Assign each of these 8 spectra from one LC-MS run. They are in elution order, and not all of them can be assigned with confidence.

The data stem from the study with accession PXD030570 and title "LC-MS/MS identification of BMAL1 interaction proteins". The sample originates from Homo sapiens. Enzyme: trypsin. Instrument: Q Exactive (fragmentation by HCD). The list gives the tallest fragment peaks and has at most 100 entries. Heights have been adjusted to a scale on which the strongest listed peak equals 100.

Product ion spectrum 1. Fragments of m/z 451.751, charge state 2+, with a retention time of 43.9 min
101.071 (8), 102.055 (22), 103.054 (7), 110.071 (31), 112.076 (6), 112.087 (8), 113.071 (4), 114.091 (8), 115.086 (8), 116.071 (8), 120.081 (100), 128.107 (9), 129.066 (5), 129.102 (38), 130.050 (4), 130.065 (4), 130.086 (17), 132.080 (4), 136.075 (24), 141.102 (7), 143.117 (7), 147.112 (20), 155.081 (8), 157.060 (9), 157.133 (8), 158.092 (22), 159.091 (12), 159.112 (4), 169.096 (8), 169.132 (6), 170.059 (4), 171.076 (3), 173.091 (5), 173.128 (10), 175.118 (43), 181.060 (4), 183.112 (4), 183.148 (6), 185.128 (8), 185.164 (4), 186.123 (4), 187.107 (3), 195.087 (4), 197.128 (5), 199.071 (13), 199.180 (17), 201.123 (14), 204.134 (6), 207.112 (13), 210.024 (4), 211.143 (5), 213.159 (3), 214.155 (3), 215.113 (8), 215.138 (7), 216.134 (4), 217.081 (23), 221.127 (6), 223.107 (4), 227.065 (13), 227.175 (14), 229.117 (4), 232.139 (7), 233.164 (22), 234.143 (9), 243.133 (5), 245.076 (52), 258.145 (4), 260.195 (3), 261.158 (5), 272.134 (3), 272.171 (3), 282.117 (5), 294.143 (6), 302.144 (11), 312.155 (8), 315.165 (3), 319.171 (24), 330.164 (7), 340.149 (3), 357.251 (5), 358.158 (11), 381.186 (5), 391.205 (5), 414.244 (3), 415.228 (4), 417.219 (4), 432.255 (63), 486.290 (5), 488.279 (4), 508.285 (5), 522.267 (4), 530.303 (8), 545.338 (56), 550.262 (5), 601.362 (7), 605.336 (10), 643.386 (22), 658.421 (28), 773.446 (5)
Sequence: (ac)-SDLLLSGR
Match probability: 85%
Matched peaks: a1 at 102.055, imm. R-NH3 at 112.087, b1 at 130.050, y1-NH3 at 158.092, y1 at 175.118, y2-NH3 at 215.113, a2 at 217.081, b2-H2O at 227.065, y2 at 232.139, b2 at 245.076, internal LSG at 258.145, y3-NH3 at 302.144, y3 at 319.171, a3 at 330.164, b3-H2O at 340.149, b3 at 358.158, y4-H2O at 414.244, y4-NH3 at 415.228, y4 at 432.255, y5 at 545.338, y6 at 658.421, y7 at 773.446

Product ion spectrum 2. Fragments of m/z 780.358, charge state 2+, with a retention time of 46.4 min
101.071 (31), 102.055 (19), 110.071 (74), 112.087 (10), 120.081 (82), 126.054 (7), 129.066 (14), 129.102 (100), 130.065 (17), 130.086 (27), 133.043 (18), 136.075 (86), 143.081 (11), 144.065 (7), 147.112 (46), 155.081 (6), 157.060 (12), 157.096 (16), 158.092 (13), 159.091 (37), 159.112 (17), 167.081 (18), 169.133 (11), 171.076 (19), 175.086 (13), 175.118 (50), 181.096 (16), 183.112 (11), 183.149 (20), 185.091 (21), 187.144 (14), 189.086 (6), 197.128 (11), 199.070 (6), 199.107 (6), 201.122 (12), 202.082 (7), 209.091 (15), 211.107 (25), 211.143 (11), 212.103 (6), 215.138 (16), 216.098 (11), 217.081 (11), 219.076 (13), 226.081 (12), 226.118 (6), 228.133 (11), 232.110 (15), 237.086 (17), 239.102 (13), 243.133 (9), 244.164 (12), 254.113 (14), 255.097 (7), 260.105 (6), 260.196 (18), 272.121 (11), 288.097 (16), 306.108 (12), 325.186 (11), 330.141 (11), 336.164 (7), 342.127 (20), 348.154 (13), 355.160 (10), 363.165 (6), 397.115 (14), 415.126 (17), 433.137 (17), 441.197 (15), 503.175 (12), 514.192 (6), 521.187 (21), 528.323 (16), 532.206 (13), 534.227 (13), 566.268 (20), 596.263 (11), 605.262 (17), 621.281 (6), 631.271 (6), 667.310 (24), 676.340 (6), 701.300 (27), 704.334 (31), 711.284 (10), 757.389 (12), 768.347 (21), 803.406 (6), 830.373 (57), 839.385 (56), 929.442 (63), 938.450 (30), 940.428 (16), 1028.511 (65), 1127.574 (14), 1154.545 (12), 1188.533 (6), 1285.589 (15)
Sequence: (ac)-ETC(cam)VVVYTGYGNR
Match probability: 85%
Matched peaks: imm. E at 102.055, imm. R-NH3 at 112.087, imm. C(cam) at 133.043, imm. Y at 136.075, a1 at 144.065, y1-NH3 at 158.092, y1 at 175.118, b2-H2O at 255.097, b3-H2O at 415.126, b3 at 433.137, b4-H2O at 514.192, b4 at 532.206, y5 at 566.268, b5 at 631.271, y6 at 667.310, y7 at 830.373, y8 at 929.442, y9 at 1028.511, y10 at 1127.574

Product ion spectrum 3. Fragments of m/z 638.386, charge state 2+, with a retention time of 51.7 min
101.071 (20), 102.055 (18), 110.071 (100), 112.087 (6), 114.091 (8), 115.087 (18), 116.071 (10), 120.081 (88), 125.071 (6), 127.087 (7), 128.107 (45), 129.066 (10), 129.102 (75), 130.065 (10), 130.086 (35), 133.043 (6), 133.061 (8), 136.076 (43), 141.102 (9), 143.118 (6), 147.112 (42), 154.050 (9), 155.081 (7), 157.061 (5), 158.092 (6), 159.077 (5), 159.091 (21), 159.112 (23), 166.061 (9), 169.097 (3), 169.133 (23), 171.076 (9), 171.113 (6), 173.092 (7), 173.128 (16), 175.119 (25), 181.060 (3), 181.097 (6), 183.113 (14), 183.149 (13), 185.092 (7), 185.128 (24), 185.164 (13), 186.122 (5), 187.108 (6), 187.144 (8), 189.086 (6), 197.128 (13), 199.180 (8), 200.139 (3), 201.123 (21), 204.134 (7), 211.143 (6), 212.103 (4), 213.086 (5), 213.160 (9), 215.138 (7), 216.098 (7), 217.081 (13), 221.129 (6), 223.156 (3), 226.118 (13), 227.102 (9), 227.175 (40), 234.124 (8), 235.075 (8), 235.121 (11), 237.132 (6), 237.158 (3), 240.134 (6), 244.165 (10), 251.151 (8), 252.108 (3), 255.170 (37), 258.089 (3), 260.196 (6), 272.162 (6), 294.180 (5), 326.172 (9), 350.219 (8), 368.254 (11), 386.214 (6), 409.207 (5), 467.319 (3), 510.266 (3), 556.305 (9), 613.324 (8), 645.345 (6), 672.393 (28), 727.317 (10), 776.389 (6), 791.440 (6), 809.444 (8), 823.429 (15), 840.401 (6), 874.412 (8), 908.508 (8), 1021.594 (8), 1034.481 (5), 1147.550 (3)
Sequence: (ac)-LVIVHPEVTVK
Match probability: 80%
Matched peaks: imm. E at 102.055, imm. H at 110.071, a1 at 128.107, y1-H2O at 129.102, y1-NH3 at 130.086, y1 at 147.112, a2 at 227.175, b2-H2O at 237.158, b2 at 255.170, internal PEV at 326.172, internal IVH at 350.219, b3 at 368.254, b4 at 467.319, y6 at 672.393, y7-H2O at 791.440, y7 at 809.444, y8 at 908.508, y9 at 1021.594

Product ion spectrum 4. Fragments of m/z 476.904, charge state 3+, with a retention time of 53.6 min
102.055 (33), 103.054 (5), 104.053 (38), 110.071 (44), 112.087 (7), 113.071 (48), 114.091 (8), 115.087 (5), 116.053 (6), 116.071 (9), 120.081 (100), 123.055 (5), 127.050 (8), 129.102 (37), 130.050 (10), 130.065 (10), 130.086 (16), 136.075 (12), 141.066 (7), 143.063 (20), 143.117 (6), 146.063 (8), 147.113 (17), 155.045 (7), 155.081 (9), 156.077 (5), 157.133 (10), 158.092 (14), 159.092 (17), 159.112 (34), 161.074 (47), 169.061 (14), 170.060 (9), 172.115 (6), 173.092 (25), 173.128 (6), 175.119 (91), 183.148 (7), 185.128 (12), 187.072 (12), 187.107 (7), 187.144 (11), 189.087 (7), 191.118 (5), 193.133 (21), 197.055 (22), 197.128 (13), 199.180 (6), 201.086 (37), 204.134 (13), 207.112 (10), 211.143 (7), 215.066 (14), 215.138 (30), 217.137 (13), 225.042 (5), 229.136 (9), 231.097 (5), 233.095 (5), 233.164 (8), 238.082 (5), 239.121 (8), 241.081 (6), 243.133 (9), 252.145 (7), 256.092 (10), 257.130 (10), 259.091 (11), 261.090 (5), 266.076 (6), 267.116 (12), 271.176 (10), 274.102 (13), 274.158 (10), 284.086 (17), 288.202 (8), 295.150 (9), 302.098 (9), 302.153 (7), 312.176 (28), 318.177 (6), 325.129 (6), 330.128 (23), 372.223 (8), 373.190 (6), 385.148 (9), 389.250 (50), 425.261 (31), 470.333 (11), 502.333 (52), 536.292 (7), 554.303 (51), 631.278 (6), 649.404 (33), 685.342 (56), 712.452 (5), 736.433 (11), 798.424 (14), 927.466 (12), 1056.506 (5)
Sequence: (cam)-MIAEEIMEIHR
Match probability: 65%
Matched peaks: imm. E at 102.055, imm. M at 104.053, imm. H at 110.071, imm. R-NH3 at 112.087, y1-NH3 at 158.092, a1 at 161.074, y1 at 175.119, a2 at 274.158, y2-NH3 at 295.150, b2 at 302.153, y2 at 312.176, internal AEE at 330.128, b3 at 373.190, y3 at 425.261, y4-H2O at 536.292, y4 at 554.303, b5 at 631.278, y5 at 685.342, y6 at 798.424, y7 at 927.466, y8 at 1056.506

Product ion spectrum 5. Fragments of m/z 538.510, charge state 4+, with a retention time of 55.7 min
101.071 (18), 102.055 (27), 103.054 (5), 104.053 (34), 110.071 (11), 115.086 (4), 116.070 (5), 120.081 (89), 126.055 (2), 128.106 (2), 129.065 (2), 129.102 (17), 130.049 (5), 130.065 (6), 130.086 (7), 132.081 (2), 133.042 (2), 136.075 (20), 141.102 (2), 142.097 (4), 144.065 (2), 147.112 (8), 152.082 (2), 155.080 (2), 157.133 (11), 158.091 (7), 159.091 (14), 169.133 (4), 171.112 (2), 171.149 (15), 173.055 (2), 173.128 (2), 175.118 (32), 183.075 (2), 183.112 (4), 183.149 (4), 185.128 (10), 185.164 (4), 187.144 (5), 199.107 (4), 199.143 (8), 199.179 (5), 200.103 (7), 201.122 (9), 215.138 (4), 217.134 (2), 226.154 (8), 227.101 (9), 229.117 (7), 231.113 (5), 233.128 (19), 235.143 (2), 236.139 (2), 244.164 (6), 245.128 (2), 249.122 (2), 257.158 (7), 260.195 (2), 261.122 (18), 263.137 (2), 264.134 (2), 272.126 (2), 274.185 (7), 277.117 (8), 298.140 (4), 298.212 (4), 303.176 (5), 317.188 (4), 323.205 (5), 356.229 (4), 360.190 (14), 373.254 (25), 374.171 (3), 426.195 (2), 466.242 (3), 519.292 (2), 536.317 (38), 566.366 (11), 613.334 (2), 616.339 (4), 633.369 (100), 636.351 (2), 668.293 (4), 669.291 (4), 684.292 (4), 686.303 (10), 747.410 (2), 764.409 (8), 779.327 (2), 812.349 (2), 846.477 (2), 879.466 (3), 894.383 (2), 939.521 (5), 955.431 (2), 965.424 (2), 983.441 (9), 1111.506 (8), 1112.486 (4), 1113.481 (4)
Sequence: (ac)-EKDRDPEAQFEMPYVVR
Match probability: 80%
Other possibilities: EK(ac)DRDPEAQFEMPYVVR (10%)
Matched peaks, assuming the first: imm. Q at 101.071, imm. E at 102.055, imm. M at 104.053, imm. F at 120.081, imm. Y at 136.075, a1 at 144.065, y1-NH3 at 158.091, internal VV-CO at 171.149, y1 at 175.118, internal PE-CO at 199.107, internal VV at 199.143, internal AQ at 200.103, internal PE at 227.101, internal PY-CO at 233.128, internal YV-CO at 235.143, internal FE-CO at 249.122, y2-NH3 at 257.158, internal PY at 261.122, internal YV at 263.137, y2 at 274.185, internal FE at 277.117, internal PEA at 298.140, y5++ at 317.188, y3-NH3 at 356.229, internal PYV at 360.190, y3 at 373.254, internal PEAQ at 426.195, y4-NH3 at 519.292, y4 at 536.317, y5-NH3 at 616.339, y5 at 633.369, b5-H2O at 668.293, b5 at 686.303, y6 at 764.409, b7-H2O at 894.383, b8-H2O at 965.424, b8 at 983.441, b9 at 1111.506

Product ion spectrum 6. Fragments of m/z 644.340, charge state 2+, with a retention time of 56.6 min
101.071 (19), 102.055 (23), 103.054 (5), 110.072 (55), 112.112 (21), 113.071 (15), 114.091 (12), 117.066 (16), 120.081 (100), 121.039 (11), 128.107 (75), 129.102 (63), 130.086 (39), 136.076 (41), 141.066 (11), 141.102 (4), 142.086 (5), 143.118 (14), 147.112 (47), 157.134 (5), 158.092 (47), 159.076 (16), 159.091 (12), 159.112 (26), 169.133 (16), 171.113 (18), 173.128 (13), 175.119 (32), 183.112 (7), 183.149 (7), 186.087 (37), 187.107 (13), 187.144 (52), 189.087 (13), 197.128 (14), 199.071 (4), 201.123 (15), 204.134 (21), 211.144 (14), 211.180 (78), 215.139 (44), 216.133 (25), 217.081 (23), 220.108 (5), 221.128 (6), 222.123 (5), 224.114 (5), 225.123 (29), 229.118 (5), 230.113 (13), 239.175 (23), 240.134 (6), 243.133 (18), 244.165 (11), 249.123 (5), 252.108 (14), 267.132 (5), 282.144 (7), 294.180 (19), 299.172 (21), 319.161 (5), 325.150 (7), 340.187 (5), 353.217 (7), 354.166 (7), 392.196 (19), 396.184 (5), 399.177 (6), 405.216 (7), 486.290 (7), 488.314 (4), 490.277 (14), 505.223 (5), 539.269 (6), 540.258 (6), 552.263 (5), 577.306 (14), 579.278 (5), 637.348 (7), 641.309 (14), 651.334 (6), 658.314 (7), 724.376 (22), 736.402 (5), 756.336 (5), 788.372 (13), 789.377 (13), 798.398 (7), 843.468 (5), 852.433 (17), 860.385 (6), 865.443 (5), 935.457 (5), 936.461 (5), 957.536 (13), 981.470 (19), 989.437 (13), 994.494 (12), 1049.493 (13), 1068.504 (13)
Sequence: (+26)-LVNHFVEEFK
Match probability: 80%
Matched peaks: imm. E at 102.055, imm. H at 110.072, a1 at 112.112, imm. F at 120.081, y1-H2O at 129.102, y1-NH3 at 130.086, y1 at 147.112, a2 at 211.180, b2 at 239.175, y2 at 294.180, b3 at 353.217, internal NHF at 399.177, y3-H2O at 405.216, b4 at 490.277, y4 at 552.263, b5 at 637.348, y5 at 651.334, b6 at 736.402, y6 at 798.398, b7 at 865.443, y7 at 935.457, y7 13C at 936.461, b8 at 994.494, y8 at 1049.493

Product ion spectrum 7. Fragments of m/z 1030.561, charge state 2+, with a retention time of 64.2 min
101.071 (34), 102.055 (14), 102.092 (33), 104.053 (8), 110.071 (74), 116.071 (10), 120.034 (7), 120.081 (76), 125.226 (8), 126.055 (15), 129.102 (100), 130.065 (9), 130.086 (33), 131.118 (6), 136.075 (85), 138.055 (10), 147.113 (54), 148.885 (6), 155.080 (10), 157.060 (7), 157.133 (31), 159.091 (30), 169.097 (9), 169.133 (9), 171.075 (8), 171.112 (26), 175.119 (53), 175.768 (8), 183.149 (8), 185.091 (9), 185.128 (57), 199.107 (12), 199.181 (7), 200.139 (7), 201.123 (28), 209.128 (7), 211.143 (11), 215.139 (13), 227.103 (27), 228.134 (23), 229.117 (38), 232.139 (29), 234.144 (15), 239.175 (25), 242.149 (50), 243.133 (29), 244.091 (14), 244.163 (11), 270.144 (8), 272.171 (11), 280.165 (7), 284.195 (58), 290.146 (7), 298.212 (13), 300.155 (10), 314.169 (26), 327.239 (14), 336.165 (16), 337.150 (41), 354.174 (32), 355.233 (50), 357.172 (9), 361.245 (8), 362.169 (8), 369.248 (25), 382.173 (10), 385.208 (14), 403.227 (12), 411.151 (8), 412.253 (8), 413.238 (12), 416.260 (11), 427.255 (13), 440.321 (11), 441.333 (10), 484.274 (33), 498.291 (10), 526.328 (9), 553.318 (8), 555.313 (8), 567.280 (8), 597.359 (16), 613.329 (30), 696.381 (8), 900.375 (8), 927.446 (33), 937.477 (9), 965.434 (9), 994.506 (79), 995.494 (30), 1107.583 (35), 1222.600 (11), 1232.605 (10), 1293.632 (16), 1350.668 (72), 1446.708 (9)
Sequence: IAVALEIGADLPSNH(cam)VIDR
Match probability: 70%
Matched peaks: imm. E at 102.055, imm. H at 110.071, a2 at 157.133, y1 at 175.119, b2 at 185.128, internal AVA at 242.149, internal GAD at 244.091, b3 at 284.195, y2 at 290.146, internal EIG at 300.155, internal ALE at 314.169, a4 at 327.239, b4 at 355.233, y3 at 403.227, internal VALE at 413.238, internal ALEI at 427.255, b6 at 597.359, y5 at 696.381, y8 at 994.506, y9 at 1107.583, y10 at 1222.600, y11 at 1293.632, y12 at 1350.668, y13-NH3 at 1446.708

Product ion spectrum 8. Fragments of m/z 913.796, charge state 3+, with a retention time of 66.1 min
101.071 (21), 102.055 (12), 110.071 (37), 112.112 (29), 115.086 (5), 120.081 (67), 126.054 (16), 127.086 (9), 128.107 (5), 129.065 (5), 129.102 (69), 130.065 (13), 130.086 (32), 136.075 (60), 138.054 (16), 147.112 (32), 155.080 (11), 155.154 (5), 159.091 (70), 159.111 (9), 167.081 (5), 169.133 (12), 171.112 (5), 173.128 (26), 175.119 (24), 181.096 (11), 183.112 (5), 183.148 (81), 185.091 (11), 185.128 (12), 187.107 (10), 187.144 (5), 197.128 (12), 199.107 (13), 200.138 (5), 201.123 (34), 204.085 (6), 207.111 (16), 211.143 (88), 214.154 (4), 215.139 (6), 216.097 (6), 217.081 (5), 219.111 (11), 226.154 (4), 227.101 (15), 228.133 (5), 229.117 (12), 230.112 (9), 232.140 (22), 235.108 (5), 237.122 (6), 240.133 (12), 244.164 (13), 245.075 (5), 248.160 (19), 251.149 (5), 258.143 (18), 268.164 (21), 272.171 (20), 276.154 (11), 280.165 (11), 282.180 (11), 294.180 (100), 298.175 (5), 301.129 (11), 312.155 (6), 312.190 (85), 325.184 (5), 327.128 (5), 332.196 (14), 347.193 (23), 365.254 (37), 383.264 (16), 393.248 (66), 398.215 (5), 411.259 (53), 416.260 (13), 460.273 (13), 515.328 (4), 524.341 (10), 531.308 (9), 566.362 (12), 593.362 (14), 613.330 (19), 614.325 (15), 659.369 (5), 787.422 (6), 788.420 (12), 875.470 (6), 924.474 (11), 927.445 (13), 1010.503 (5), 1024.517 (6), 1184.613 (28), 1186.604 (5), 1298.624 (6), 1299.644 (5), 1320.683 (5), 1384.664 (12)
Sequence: (+26)-LATVISVWNSDTQNPYHQQALAEK
Match probability: 90%
Matched peaks: imm. Q at 101.071, imm. E at 102.055, imm. H at 110.071, a1 at 112.112, y1-H2O at 129.102, y2-NH3++ at 130.065, y1-NH3 at 130.086, imm. Y at 136.075, y1 at 147.112, imm. W at 159.091, internal SV-CO at 159.111, internal TV-CO at 173.128, internal TV-H2O at 183.112, a2 at 183.148, internal AL at 185.128, internal SV at 187.107, internal TV at 201.123, b2 at 211.143, internal DT at 217.081, internal TQ at 230.112, y2-H2O at 258.143, y2 at 276.154, b3-H2O at 294.180, internal WN at 301.129, b3 at 312.190, y3 at 347.193, a4 at 383.264, b4-H2O at 393.248, b4 at 411.259, y4 at 460.273, b5 at 524.341, y5 at 531.308, b6-H2O at 593.362, y6 at 659.369, y7 at 787.422, y8 at 924.474, y10 at 1184.613, y11 at 1298.624